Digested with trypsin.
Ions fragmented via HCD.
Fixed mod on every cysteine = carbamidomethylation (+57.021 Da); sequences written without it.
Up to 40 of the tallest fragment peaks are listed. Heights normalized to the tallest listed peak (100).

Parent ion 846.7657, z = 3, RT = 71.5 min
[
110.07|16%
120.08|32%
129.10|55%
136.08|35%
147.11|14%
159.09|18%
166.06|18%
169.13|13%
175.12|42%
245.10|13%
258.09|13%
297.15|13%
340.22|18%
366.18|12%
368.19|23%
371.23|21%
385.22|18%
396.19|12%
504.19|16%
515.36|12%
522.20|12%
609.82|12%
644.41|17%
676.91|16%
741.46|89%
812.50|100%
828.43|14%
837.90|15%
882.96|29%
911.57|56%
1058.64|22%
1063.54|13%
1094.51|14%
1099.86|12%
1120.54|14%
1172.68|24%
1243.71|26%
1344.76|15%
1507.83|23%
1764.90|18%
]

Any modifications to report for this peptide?
Yes, the peptide carries oxidation on M7.

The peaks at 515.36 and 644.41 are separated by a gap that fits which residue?
Subtraction gives 129.05, which matches the residue mass of glutamate (E) (129.04).

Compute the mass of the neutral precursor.
Computed: 2537.275 Da. Method: (m/z − 1.00728) × 3.

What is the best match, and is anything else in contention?
AGNGLLM(+15.99)TPCYTANFVAPEVLKR
Assignment confidence: high

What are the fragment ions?
Imm-F at 120.08, Imm-Y at 136.08, y_1 at 175.12, int PC at 258.09, y_6++ at 371.23, b_5-NH3 at 396.19, y_4 at 515.36, int TPCY at 522.20, y_5 at 644.41, y_6 at 741.46, y_7 at 812.50, y_15++ at 882.96, y_8 at 911.57, y_9 at 1058.64, y_18++ at 1063.54, y_10 at 1172.68, y_11 at 1243.71, y_12 at 1344.76, y_13 at 1507.83, y_15 at 1764.90

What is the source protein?
Ribosomal protein S6 kinase alpha-2 (RPS6KA2, Q15349), residues 563 to 585.